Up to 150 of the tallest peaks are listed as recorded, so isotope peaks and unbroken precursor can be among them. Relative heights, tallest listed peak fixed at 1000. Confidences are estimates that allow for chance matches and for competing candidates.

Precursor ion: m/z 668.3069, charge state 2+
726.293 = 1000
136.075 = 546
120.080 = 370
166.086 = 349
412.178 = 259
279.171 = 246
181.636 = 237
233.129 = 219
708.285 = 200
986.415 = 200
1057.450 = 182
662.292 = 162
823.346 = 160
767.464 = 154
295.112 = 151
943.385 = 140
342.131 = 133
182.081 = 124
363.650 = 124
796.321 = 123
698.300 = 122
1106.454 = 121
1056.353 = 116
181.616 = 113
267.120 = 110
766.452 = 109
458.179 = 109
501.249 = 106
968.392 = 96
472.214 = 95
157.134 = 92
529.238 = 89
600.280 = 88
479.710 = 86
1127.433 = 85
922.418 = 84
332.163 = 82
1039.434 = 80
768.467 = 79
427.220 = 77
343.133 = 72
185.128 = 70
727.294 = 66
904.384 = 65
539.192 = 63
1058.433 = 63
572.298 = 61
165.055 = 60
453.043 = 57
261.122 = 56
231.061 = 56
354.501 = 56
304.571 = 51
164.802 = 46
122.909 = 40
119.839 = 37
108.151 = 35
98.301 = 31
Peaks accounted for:
166.086	y(1)
279.171	y(2)
295.112	b(2)
458.179	b(3)
726.293	b(7)
823.346	b(8)
986.415	b(9)
1057.450	b(10)
662.292	b(7)-CH4SO
708.285	b(7)-H2O
922.418	b(9)-CH4SO
968.392	b(9)-H2O
1039.434	b(10)-H2O
267.120	a(2)
698.300	a(7)
157.134	int(AL-CO)
185.128	int(AL)
233.129	int(PY-CO)
261.122	int(PY)
332.163	int(PYA)
120.080	immonium F
136.075	immonium Y
727.294	b(7) isotope
Rank 1: M(+15.99)FYGPGGPYALF (99%)
Formula: C66H86N12O16S
Mass error: -1.0 ppm
Cleavages seen: 7 of 11
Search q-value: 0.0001

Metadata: Sample: Arabidopsis thaliana. Sample conditions: genotype: DCS1 overexpression (YFP tag); treatment: immunoprecipitation bait DCS1 (YFP tag). Peptides were produced with trypsin as the protease. MS/MS on Orbitrap Fusion, fragmentation by HCD.